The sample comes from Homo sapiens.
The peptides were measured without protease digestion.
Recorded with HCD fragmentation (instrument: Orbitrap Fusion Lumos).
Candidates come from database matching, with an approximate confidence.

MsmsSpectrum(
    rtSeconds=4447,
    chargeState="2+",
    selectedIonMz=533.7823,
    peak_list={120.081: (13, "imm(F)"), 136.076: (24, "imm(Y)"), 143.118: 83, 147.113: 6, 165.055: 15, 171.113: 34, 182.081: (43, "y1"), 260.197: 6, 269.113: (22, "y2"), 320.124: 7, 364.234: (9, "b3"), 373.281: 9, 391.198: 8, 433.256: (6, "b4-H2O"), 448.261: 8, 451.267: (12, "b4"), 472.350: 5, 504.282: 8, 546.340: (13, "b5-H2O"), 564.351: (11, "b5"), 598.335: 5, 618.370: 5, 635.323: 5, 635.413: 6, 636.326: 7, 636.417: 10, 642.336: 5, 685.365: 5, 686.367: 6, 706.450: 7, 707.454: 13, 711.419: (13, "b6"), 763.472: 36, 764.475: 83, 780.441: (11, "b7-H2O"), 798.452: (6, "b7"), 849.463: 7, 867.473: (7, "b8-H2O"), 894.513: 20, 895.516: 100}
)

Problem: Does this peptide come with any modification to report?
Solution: No modifications to list.

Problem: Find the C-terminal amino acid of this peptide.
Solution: The residue is tyrosine (Y).

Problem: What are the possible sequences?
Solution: ILHSIFSSY
Confidence: 99%
Not ruled out: none
Further peaks fit a co-eluting peptide: AVMGAYVLLK/2 at m/z 532.81, with 147.113 -> y1, 171.113 -> b2, 260.197 -> y2, 373.281 -> y3, 472.350 -> y4, 635.413 -> y5, 706.450 -> y6, 763.472 -> y7, 894.513 -> y8